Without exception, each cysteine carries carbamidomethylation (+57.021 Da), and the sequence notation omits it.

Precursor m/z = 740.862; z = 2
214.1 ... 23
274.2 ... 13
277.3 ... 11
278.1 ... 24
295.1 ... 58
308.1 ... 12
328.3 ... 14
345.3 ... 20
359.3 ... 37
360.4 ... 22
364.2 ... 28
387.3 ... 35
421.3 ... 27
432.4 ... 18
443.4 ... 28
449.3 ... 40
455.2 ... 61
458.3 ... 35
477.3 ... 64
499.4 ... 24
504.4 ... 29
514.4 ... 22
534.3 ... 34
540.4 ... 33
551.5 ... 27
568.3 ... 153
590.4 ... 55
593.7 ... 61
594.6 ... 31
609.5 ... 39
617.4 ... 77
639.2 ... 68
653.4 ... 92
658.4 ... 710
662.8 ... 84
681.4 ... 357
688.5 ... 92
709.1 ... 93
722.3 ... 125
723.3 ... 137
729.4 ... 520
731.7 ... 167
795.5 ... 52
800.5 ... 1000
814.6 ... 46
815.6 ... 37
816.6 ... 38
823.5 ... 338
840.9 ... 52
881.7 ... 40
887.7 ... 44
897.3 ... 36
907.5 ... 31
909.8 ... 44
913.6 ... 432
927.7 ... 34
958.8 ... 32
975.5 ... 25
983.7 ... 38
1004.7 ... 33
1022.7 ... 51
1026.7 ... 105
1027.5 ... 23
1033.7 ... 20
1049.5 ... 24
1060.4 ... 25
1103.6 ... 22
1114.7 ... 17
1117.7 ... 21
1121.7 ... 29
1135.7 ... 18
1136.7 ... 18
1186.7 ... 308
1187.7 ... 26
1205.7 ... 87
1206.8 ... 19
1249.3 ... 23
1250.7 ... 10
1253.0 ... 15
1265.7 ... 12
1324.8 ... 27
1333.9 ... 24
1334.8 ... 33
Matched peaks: [(432.4, "y4"), (658.4, "y6"), (729.4, "y7"), (800.5, "y8"), (913.6, "y9"), (1026.7, "y10"), (1186.7, "y11"), (1333.9, "y12"), (295.1, "b2"), (455.2, "b3"), (568.3, "b4"), (681.4, "b5"), (823.5, "b7"), (1049.5, "b9"), (1205.7, "b11"), (1334.8, "b12"), (653.4, "a5"), (731.7, "precursor-H2O++"), (1206.8, "b11 isotope")]
Ranking: {"FM(+15.99)CLIAAPEGVEK": 0.99}
PTMs: oxidation on M2; Calculated mass: 1479.7102 Da; Cleavages seen: 10 of 12; Protein: Uracil phosphoribosyltransferase (upp, A6QIV6); Species: Staphylococcus aureus; Neutral mass: 1479.709 Da

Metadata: Species: Staphylococcus aureus subsp. aureus str. Newman. Sample conditions: strain: Newman; material: cells; medium: chemically defined medium without methionine; treatment: methionine addition after methionine deprivation; dose: 10 mM methionine. Proteolytic enzyme: trypsin. Low-resolution MS/MS; allow 0.5 m/z on fragment masses.